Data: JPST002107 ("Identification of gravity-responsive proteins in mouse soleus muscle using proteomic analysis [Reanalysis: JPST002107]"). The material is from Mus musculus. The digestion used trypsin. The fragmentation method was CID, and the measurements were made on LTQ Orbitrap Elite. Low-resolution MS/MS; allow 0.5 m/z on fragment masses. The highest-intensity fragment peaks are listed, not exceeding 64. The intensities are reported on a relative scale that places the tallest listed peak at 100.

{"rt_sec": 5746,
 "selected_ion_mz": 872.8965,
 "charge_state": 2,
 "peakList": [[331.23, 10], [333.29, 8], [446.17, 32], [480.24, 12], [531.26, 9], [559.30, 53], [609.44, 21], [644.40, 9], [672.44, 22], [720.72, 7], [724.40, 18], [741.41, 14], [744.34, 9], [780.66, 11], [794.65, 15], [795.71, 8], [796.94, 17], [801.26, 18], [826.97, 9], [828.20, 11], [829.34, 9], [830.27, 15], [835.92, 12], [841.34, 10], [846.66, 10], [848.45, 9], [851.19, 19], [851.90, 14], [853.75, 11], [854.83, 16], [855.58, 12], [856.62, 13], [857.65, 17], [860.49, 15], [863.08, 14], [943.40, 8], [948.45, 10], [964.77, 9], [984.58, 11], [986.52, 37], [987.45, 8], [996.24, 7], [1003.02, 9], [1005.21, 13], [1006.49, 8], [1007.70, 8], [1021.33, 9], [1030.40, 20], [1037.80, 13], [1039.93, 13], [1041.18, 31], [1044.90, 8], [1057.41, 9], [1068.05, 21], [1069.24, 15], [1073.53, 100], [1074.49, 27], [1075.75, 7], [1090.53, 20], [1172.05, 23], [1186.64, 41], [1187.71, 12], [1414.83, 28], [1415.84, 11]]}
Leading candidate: (cam)-IC(cam)DLLSDFDEFSAR (confidence 0.90)
Error: +0.6 ppm; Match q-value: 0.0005; Measured neutral mass: 1743.778 Da; Order not shown by the fragments: I1-C2, D7-F8, S12-R14
What each peak is: b2 (331.23); y3 (333.29); b3 (446.17); y4 (480.24); a4 (531.26); b4 (559.30); y5 (609.44); a5 (644.40); b5 (672.44); y6 (724.40); b6-H2O (741.41); y8 (986.52); y8 iso1 (987.45); y9 (1073.53); y9 iso1 (1074.49); y10 (1186.64); y10 iso1 (1187.71); y12 (1414.83); y12 iso1 (1415.84)